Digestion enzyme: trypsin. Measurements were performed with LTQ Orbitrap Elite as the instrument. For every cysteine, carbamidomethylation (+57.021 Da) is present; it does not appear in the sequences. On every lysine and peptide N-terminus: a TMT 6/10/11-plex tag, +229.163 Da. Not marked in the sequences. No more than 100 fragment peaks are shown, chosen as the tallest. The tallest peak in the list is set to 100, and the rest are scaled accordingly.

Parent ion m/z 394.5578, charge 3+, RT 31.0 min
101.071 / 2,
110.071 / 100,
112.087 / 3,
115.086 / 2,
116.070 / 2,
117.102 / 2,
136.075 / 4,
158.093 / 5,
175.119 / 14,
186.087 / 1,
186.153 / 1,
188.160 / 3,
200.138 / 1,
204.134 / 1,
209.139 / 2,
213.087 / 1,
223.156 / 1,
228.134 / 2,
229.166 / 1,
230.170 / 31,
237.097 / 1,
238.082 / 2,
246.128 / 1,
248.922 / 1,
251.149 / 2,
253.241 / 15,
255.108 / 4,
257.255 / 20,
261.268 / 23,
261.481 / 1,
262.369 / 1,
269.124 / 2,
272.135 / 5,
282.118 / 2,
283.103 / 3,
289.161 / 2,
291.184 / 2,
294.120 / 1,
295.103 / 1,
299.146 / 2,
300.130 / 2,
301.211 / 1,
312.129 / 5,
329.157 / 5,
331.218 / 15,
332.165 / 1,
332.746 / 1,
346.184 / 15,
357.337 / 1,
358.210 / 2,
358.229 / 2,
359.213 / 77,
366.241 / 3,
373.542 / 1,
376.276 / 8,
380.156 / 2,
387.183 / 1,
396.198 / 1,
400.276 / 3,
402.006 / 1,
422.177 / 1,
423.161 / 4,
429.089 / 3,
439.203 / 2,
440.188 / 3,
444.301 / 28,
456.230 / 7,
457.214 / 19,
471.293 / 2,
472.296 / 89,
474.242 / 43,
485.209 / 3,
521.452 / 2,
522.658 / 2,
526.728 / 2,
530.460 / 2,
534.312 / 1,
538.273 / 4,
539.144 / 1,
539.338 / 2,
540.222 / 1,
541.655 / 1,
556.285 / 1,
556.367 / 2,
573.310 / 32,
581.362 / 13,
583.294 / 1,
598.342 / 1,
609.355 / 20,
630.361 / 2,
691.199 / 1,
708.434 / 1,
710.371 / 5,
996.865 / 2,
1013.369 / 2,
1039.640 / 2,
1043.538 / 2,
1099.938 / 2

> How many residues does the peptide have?
Peptide length = 8 residues.

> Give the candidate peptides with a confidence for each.
ELHVQGNR (prob. 99%)

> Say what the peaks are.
{"imm. Q": 101.071, "imm. H": 110.071, "imm. R-NH3": 112.087, "y1-NH3+": 158.093, "y1+": 175.119, "QG internal": 186.087, "VQ-CO internal": 200.138, "LH-CO internal": 223.156, "VQ internal": 228.134, "whole tag": 230.170, "LH internal": 251.149, "y2-NH3+": 272.135, "y2+": 289.161, "QGN internal": 300.130, "y3-NH3+": 329.157, "a1+": 331.218, "y3+": 346.184, "b1+": 359.213, "a2+": 444.301, "y4-H2O+": 456.230, "y4-NH3+": 457.214, "b2+": 472.296, "y4+": 474.242, "y5-NH3+": 556.285, "y5+": 573.310, "a3+": 581.362, "b3+": 609.355, "y6+": 710.371}